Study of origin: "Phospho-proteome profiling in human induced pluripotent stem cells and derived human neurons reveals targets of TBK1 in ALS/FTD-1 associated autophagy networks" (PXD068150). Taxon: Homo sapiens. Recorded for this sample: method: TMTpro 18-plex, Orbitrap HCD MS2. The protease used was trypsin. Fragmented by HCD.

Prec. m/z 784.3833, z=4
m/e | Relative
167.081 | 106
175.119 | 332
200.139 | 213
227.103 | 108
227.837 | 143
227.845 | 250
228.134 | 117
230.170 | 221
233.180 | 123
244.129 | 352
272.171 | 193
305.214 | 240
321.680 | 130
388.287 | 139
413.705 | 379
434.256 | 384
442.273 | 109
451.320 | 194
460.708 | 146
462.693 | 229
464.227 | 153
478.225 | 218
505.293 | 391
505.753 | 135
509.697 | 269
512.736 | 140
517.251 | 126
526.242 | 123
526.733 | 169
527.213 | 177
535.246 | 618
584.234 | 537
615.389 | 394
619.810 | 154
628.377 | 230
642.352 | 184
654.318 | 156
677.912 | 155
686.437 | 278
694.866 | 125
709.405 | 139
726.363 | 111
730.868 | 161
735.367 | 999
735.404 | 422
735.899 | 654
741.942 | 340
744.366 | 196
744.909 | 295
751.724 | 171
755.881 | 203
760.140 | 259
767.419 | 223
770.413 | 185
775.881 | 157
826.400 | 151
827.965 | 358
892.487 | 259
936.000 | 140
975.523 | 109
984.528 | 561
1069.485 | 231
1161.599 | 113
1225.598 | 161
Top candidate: [TMTpro]-EAHS[Phospho]DENPSEGDGAVNK[TMTpro]EEK[TMTpro] (0.99)
Mods: a TMTpro tag on the N-terminus, phosphorylation on S4, a TMTpro tag on K17 and a TMTpro tag on K20; Error: +0.6 ppm; Explained intensity: 42%; From protein: Rho guanine nucleotide exchange factor 12 (ARHGEF12, Q9NZN5); Organism: Homo sapiens; Observed mass: 3133.504 Da; Residues whose order the peaks leave open: S4-D5, G11-D12, G13-A14, N16-K17
Matched peaks: 451.320: y1; 709.405: y3; 628.377: y5²⁺; 677.912: y6²⁺; 741.942: y8²⁺; 827.965: y10²⁺; 892.487: y11²⁺; 936.000: y12²⁺; 984.528: y13²⁺; 434.256: b1; 505.293: b2; 642.352: b3; 321.680: b3²⁺; 462.693: b5²⁺; 527.213: b6²⁺; 584.234: b7²⁺; 975.523: y13-H2O²⁺; 826.400: b5-H3PO4; 413.705: b5-H3PO4²⁺; 478.225: b6-H3PO4²⁺; 1069.485: b7-H3PO4; 535.246: b7-H3PO4²⁺; 228.134: internal-GAV; 305.214: cleaved tag